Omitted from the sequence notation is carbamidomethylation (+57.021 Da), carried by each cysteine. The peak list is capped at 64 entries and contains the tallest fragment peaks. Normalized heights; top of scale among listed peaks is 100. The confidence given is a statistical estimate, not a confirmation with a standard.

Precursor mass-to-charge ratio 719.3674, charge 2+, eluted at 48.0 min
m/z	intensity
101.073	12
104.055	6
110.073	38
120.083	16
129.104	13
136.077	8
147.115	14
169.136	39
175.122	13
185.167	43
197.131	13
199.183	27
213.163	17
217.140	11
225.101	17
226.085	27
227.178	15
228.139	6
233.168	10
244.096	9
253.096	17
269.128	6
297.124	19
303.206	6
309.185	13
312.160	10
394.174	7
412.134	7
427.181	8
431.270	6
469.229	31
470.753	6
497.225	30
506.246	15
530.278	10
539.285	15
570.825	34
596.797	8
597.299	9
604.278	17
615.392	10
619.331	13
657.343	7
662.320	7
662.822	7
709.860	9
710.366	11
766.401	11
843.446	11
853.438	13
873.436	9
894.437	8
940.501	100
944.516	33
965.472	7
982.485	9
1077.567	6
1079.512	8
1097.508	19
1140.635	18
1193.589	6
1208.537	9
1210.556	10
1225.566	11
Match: LVQDESFLNNMK (confidence 99%)
PTMs: none
Elemental formula: C62H100N16O21S
Explained intensity: 26%
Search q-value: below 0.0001
Source protein: Endolytic murein transglycosylase (mltG, A0A7Z8CXL3)
Location: 179-190
Observed mass: 1436.720 Da
Order not shown by the fragments: N9-M11
Annotated peaks:
- 147.115: y1
- 506.246: y4
- 619.331: y5
- 766.401: y6
- 853.438: y7
- 982.485: y8
- 1097.508: y9
- 1225.566: y10
- 662.822: y11²⁺
- 213.163: b2
- 129.104: y1-H2O
- 1208.537: y10-NH3
- 604.278: y10-H2O²⁺
- 185.167: a2
- 710.366: precursor-H2O²⁺
- 101.073: immonium Q
- 104.055: immonium M
- 120.083: immonium F
Likely also present: LIMNASIEMEGTK (2+), giving b2 227.178, y8 894.437, y9 965.472, y10 1079.512, y11 1210.556

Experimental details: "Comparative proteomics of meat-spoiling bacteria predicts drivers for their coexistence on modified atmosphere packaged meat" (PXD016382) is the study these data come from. Experimental condition: material: bacterial cells; medium: meat simulation medium; time: exponential growth phase. The digestion used trypsin. Precursors were fragmented using HCD; instrument: Q Exactive HF-X.